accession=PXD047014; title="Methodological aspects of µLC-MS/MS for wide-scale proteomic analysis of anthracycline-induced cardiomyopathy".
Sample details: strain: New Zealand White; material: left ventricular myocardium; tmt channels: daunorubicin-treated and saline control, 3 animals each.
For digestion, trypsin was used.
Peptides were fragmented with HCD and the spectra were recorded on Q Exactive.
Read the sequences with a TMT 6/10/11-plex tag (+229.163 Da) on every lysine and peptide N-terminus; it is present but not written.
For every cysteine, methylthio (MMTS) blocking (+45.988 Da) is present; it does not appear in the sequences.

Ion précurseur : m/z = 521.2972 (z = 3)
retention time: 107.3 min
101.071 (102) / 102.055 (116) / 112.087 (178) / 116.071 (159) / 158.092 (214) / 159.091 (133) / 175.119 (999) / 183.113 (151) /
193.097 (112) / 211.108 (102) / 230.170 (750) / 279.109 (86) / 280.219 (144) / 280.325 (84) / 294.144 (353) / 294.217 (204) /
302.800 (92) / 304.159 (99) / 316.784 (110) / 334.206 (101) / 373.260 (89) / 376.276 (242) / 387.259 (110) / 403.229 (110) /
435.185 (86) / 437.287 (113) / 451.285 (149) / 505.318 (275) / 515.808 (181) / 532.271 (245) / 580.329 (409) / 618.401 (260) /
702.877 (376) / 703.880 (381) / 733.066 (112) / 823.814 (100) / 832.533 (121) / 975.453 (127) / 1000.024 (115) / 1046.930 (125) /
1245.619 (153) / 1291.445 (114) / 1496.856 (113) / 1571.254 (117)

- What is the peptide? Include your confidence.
    KWQEEVER | confident

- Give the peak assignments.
  immonium Q = 101.071, immonium E = 102.055, immonium R-NH3 = 112.087, y1-NH3 = 158.092, immonium W = 159.091, y1 = 175.119, tag ion = 230.170, b1 2+ = 294.217, y2 = 304.159, b2 2+ = 387.259, y3 = 403.229, b3 2+ = 451.285, b4 2+ = 515.808, y4 = 532.271, b5 2+ = 580.329, y7 = 975.453

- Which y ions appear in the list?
  y1, y2, y3, y4 and y7.